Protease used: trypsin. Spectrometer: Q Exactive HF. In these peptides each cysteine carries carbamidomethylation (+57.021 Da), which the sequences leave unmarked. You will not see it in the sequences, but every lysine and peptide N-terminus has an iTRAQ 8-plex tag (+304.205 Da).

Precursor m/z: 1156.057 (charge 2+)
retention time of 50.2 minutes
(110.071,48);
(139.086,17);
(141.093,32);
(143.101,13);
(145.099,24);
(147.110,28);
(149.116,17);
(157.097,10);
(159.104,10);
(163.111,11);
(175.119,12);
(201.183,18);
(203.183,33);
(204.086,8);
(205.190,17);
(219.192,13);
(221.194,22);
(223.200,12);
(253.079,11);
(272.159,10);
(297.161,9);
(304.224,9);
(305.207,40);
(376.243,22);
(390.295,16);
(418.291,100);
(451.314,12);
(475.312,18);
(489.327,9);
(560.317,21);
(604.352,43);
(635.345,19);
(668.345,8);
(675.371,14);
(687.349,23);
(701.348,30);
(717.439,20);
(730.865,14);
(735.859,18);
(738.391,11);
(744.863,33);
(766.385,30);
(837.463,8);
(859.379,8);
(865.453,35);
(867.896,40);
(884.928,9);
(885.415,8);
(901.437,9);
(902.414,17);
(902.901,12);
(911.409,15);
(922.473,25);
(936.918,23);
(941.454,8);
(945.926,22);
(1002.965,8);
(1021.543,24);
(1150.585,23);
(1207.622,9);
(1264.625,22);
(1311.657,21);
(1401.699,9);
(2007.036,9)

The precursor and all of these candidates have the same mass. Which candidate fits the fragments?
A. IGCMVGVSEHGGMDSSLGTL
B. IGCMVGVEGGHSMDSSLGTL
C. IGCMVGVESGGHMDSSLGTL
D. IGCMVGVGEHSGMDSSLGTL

It is B, IGCMVGVEGGHSMDSSLGTL. Looking at matched b and y ions, we get 10 for A, 13 for B, 11 for C and 11 for D.

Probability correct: 0.99
Peak assignments:
110.071 → immonium H
157.097 → int(VG)
272.159 → y3-H2O+
390.295 → a1+
418.291 → b1+
475.312 → b2+
635.345 → b3+
701.348 → b11++
735.859 → b12-H2O++
738.391 → a4+
744.863 → b12++
766.385 → b4+
837.463 → a5+
865.453 → b5+
867.896 → b14++
911.409 → b15++
922.473 → b6+
945.926 → b16-H2O++
1021.543 → b7+
1150.585 → b8+
1264.625 → b10+